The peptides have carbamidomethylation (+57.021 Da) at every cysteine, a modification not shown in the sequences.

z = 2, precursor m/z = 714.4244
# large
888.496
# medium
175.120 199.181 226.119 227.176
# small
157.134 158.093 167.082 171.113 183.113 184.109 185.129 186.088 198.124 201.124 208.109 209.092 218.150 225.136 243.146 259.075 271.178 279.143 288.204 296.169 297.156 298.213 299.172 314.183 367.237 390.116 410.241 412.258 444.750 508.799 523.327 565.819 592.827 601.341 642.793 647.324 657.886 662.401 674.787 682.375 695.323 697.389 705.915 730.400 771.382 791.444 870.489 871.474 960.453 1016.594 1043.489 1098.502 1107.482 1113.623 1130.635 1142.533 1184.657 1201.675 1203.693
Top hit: LLANKPEGGFLIR (confidence 99%)
Modifications: none; Calculated monoisotopic mass: 1426.8296 Da; Share of listed intensity explained: 76%; Bonds covered: 9 of 12; Source protein: DRK (DRK, F2XHI6); Protein's organism: Bombyx mori
Marked peaks: 888.496 (y8), 199.181 (a2), 227.176 (b2), 175.120 (y1), 243.146 (int. NK), 1201.675 (y11), 662.401 (y6), 1016.594 (y9), 1130.635 (y10), 298.213 (b3), 508.799 (y9^2+), 791.444 (y7), 705.915 (precursor-NH3^2+), 601.341 (y11^2+), 871.474 (y8-NH3), 186.088 (int. AN), 314.183 (int. ANK), 299.172 (int. LAN), 412.258 (b4), 1184.657 (y11-NH3), 444.750 (y8^2+), 657.886 (y12^2+), 288.204 (y2), 158.093 (y1-NH3), 870.489 (y8-H2O), 185.129 (int. LA), 523.327 (b5-NH3), 592.827 (y11-NH3^2+), 565.819 (y10^2+), 157.134 (int. LA-CO), 271.178 (y2-NH3)

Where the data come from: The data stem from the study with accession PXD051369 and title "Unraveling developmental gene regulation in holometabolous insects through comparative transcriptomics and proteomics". The sample was obtained from Bombyx mori. The digestion used trypsin. Instrument and fragmentation method: Orbitrap Exploris 480, HCD.